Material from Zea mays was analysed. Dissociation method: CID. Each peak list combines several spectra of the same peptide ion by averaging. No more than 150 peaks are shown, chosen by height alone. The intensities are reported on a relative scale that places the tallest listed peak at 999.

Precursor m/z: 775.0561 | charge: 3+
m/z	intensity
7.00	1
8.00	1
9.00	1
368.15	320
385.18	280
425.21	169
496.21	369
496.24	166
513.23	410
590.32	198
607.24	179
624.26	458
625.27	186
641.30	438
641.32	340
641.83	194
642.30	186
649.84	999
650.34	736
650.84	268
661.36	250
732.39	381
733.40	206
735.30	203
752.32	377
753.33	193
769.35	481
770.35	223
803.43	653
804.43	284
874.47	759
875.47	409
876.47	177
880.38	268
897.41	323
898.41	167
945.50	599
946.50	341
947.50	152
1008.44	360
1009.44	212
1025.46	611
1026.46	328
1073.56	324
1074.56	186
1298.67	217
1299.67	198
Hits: {"QQQQQQQQPQQAAAAATGVWK": "near certain, 99%"}
Mods: none
Formula: C98H155N33O33
Calculated monoisotopic mass: 2322.1465 Da
Explained intensity: 93%
Order not fixed by the main ion series: P9-Q10, T17-K21
Matched peaks: 649.84 -> y13 2+, 874.47 -> y9, 650.34 -> y13 2+ isotope, 803.43 -> y8, 1025.46 -> b8, 945.50 -> y10, 769.35 -> b6, 624.26 -> b5-NH3, 513.23 -> b4, 875.47 -> y9 isotope, 732.39 -> y7, 752.32 -> b6-NH3, 496.21 -> b4-NH3, 1008.44 -> b8-NH3, 946.50 -> y10 isotope, 641.32 -> y13-NH3 2+, 1026.46 -> b8 isotope, 1073.56 -> y11, 897.41 -> b7, 368.15 -> b3-NH3, 804.43 -> y8 isotope, 385.18 -> b3, 650.84 -> y13 2+ 2nd isotope, 880.38 -> b7-NH3, 661.36 -> y6, 770.35 -> b6 isotope, 1298.67 -> y13, 1009.44 -> b8-NH3 isotope, 733.40 -> y7 isotope, 590.32 -> y5, 1299.67 -> y13 isotope, 641.83 -> y13-NH3 2+ isotope, 753.33 -> b6-NH3 isotope, 1074.56 -> y11 isotope, 625.27 -> b5-NH3 isotope, 876.47 -> y9 2nd isotope, 425.21 -> int(PQQA), 898.41 -> b7 isotope, 496.24 -> int(PQQAA), 947.50 -> y10 2nd isotope